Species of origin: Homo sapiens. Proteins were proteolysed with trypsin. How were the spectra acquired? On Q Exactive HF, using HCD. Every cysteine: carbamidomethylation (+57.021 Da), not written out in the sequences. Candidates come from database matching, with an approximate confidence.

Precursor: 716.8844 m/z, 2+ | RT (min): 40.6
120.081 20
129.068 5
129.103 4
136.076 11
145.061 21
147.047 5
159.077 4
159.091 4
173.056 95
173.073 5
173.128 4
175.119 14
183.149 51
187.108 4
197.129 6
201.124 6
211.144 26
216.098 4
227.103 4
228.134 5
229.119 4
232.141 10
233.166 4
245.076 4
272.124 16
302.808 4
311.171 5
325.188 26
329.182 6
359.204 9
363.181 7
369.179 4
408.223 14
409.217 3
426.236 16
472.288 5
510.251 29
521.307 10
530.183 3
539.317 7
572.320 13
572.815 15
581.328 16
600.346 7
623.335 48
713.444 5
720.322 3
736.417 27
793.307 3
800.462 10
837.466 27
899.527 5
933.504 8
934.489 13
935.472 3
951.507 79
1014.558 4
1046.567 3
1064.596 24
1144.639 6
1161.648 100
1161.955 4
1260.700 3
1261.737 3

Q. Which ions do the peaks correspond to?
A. 175.12 is y1, 232.14 is y2, 363.18 is y3, 510.25 is y4, 623.34 is y5, 736.42 is y6, 837.47 is y7, 951.51 is y8, 1064.60 is y9, 1161.65 is y10, 581.33 is y10²⁺, 173.06 is b1, 272.12 is b2, 369.18 is b3, 933.50 is y8-H2O, 934.49 is y8-NH3, 572.32 is y10-H2O²⁺, 572.82 is y10-NH3²⁺, 145.06 is a1, 183.15 is PL-CO internal, 197.13 is VP internal, 211.14 is PL internal, 216.10 is NT internal, 228.13 is LN internal, 311.17 is LNT-H2O internal, 325.19 is PLN internal, 329.18 is LNT internal, 426.24 is PLNT internal, 539.32 is PLNTI internal, 120.08 is imm(F)

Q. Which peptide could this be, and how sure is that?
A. [Carbamyl]-EVPLNTIIFMGR
Match probability: 0.90

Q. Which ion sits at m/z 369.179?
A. The ion observed at m/z 369.179 is b3. It represents the first 3 residues (EVP), charge 1+.

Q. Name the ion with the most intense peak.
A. That peak, m/z 1161.648, is y10: the last 10 residues (PLNTIIFMGR), charge 1+.